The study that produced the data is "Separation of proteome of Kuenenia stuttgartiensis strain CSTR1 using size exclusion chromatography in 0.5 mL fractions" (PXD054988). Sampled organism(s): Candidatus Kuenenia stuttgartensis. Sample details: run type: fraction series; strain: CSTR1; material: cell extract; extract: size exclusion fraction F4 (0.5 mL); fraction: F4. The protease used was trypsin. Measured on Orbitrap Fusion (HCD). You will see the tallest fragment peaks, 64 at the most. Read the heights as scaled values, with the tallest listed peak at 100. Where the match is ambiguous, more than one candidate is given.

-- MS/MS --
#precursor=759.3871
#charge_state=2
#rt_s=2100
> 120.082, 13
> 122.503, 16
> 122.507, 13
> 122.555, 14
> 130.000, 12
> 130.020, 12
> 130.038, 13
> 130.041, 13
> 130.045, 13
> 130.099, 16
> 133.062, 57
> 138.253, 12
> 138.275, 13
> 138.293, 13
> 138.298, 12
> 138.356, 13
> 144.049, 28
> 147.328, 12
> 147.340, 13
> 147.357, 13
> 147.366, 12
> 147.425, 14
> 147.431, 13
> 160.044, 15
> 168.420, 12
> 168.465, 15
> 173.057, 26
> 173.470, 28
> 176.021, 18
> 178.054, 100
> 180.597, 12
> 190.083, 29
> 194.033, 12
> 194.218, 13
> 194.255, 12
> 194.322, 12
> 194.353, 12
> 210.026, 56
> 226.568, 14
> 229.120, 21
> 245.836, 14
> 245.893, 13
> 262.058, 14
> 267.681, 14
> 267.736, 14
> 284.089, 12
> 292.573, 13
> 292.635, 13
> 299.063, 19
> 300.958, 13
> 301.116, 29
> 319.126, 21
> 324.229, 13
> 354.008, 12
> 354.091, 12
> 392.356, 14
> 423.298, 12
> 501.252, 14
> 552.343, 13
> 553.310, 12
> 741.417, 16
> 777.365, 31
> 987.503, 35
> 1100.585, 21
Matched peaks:
  133.062 y(1)
  190.083 y(2)
  319.126 y(3)
  741.417 y(7)
  501.252 b(5)
  777.365 b(7)
  987.503 b(9)
  1100.585 b(10)
  173.057 y(2)-NH3
  301.116 y(3)-H2O
  324.229 PIL internal
  423.298 PILV internal
  552.343 PILVE internal
  120.082 imm(F)
Interpretation: MGIQAFEPILVEGN [firm, 99%]
Calculated monoisotopic mass: 1516.7596 Da; Share of listed intensity explained: 28%; Backbone bonds with an ion: 7 of 13; Protein match: DNA-directed RNA polymerase subunit beta' (rpoC, Q1Q127); Protein's organism: Kuenenia stuttgartiensis; Neutral mass: 1516.760 Da; Termini: one end was not made by the enzyme; Order taken from the database: M1-A5, F6-E7, P8-I9